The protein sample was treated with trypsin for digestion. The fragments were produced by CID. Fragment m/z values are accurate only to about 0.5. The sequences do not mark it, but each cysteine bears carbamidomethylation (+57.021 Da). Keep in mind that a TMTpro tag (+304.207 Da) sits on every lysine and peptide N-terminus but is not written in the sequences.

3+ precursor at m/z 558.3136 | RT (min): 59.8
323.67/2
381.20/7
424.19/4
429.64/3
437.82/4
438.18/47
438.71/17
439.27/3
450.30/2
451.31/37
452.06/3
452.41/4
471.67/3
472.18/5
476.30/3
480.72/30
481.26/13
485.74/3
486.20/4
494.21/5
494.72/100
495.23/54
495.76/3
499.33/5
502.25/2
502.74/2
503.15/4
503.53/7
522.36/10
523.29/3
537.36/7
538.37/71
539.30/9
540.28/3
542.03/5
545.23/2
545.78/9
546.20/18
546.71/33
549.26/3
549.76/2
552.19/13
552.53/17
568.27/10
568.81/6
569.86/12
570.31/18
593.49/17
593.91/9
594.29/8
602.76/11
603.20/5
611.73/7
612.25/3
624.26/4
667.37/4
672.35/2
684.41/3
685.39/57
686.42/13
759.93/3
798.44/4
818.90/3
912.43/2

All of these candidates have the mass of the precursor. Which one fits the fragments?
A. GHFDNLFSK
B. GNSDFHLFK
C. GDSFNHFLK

GHFDNLFSK, candidate A. The counts of b and y ions that match are 12 for A, 5 for B and 3 for C.

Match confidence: 99%
Fragment assignments: 451.31 y1; 538.37 y2; 685.39 y3; 798.44 y4; 912.43 y5; 499.33 b2; 438.71 b5^2; 494.72 b6^2; 568.27 b7^2; 667.37 y3-H2O; 481.26 b2-H2O; 602.76 b8-H2O^2; 552.53 prec-H2O^3; 539.30 y2 13C; 686.42 y3 13C